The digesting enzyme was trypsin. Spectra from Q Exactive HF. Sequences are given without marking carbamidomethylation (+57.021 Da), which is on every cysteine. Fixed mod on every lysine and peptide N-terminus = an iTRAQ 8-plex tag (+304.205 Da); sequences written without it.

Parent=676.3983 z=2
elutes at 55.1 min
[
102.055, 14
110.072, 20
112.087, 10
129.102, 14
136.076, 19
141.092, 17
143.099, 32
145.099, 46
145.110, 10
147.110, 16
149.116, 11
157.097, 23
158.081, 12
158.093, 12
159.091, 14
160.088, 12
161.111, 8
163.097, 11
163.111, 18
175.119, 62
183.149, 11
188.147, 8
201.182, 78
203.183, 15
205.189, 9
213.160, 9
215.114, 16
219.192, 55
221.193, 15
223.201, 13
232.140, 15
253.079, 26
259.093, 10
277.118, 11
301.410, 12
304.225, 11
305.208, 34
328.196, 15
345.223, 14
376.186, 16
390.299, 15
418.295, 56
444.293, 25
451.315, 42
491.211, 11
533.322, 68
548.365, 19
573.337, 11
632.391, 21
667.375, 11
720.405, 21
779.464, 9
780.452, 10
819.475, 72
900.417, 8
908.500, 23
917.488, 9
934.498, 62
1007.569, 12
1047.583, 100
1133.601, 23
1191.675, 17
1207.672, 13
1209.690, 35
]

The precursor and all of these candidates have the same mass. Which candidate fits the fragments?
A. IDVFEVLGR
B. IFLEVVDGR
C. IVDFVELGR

A - IDVFEVLGR.

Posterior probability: 99%
Interpreted peaks:
y1: 175.119
y2: 232.140
y3: 345.223
y4: 444.293
y5: 573.337
y6: 720.405
y7: 819.475
y8: 934.498
b1: 418.295
b2: 533.322
b3: 632.391
b4: 779.464
b5: 908.500
b6: 1007.569
y1-NH3: 158.093
y2-NH3: 215.114
y3-NH3: 328.196
a1: 390.299
internal VFE: 376.186
internal DVFE: 491.211
imm E: 102.055
imm R-NH3: 112.087